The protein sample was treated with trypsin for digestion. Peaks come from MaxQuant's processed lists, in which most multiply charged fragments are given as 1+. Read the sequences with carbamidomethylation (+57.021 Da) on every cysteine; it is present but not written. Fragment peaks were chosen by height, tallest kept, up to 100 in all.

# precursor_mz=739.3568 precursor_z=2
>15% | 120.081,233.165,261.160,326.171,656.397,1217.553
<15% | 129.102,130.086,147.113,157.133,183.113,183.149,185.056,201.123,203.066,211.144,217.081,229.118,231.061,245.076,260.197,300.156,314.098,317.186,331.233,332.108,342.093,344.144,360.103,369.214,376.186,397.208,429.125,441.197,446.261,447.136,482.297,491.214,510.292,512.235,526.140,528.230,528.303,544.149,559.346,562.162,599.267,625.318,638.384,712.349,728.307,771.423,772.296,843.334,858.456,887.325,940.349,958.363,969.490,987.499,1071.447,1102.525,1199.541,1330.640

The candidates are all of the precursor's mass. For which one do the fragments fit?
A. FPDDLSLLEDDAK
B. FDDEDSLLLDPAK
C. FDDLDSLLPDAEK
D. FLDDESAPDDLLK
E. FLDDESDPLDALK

Answer E: FLDDESDPLDALK.

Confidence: very strong, 99%
Identified fragments: 120.081 (imm. F); 129.102 (y1-H2O); 130.086 (y1-NH3); 147.113 (y1); 183.149 (internal PL-CO); 185.056 (internal SD-H2O); 201.123 (internal LD-CO); 203.066 (internal SD); 211.144 (internal PL); 217.081 (internal ES); 229.118 (internal LD); 231.061 (internal DD); 233.165 (a2); 245.076 (internal DE); 260.197 (y2); 261.160 (b2); 300.156 (internal LDA); 314.098 (internal DES-H2O); 326.171 (internal DPL); 331.233 (y3); 332.108 (internal DES); 342.093 (internal DDE-H2O); 344.144 (internal LDD); 360.103 (internal DDE); 376.186 (b3); 397.208 (internal PLDA); 441.197 (internal DPLD); 446.261 (y4); 447.136 (internal DDES); 491.214 (b4); 510.292 (internal PLDAL); 559.346 (y5); 638.384 (y6-H2O); 656.397 (y6); 771.423 (y7); 858.456 (y8); 969.490 (y9-H2O); 987.499 (y9); 1102.525 (y10); 1199.541 (y11-H2O); 1217.553 (y11); 1330.640 (y12)